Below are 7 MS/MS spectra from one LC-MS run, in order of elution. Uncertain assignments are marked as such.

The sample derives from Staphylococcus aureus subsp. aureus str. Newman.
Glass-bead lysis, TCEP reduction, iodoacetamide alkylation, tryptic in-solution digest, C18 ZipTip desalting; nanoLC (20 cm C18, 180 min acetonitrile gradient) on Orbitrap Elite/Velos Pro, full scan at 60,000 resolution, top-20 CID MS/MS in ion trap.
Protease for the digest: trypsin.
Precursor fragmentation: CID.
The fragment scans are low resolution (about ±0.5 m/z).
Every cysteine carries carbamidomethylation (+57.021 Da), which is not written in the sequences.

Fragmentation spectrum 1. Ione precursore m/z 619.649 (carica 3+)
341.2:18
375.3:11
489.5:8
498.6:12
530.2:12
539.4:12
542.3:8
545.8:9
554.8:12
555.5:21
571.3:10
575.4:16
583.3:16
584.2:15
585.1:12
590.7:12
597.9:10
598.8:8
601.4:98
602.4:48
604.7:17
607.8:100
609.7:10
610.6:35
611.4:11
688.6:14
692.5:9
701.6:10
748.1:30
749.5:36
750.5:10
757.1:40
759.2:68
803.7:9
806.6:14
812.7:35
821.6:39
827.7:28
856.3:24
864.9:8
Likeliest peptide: not identified

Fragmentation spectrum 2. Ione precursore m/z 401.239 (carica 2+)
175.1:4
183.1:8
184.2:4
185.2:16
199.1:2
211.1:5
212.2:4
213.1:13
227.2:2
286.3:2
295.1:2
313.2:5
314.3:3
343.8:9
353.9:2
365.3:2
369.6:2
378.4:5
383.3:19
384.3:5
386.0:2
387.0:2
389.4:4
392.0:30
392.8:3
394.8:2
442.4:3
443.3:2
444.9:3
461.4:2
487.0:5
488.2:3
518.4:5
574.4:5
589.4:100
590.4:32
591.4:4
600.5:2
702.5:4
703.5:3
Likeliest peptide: VIALEEK (confidence 0.35) / another sequence or form (confidence 0.65)
Fragment matches:
185.2  a2
213.1  b2
392.0  prec-18^2+
518.4  y4
589.4  y5
590.4  y5 M+1
702.5  y6

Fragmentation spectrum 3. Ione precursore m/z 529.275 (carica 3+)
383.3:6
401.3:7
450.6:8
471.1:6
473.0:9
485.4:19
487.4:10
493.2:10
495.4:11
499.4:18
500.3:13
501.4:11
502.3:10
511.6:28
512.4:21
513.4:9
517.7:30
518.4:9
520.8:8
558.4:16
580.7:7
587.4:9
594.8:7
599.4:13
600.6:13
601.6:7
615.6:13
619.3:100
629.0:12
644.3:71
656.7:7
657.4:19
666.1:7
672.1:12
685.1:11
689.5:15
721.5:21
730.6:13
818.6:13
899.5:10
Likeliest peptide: no reliable match

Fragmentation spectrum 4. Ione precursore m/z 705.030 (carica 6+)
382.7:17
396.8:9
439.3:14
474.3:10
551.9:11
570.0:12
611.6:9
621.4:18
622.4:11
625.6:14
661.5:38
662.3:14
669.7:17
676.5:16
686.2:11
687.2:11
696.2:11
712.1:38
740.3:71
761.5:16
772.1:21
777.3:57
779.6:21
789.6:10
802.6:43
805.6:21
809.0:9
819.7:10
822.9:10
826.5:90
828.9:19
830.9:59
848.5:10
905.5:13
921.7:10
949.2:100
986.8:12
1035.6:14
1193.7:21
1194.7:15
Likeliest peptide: SVAINLENTAHYENISNLDITFRTGESNSSVLLFNITK (confidence 0.60) / another sequence or form (confidence 0.40)
Fragment matches:
474.3  y8^2+
805.6  y15^2+
848.5  y7
1035.6  b28^3+

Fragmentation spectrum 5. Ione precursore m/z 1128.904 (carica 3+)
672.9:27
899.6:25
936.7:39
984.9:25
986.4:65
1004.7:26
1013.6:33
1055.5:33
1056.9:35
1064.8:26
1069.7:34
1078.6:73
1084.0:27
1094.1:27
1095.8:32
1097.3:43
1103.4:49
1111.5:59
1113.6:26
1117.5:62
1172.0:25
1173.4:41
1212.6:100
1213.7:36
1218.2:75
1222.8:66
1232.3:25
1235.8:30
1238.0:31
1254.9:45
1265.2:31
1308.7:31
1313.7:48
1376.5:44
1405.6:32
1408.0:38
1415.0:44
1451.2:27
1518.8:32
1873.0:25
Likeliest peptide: not identified

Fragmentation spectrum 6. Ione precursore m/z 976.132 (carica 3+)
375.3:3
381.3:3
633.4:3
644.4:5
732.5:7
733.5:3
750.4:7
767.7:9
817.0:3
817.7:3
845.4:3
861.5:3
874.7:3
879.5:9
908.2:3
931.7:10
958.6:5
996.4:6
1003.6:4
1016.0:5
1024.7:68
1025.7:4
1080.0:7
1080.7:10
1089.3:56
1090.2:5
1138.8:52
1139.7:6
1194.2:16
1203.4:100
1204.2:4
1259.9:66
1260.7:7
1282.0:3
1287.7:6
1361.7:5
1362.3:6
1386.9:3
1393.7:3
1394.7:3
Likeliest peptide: unidentified

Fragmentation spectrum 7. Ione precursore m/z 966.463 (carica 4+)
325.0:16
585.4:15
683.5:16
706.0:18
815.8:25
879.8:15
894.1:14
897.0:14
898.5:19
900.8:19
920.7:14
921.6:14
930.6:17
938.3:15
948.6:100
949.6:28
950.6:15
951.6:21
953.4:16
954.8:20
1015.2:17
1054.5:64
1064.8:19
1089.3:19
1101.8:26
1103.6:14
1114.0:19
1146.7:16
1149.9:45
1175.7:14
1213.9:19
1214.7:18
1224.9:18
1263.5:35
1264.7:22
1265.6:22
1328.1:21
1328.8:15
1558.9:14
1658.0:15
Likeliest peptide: no confident match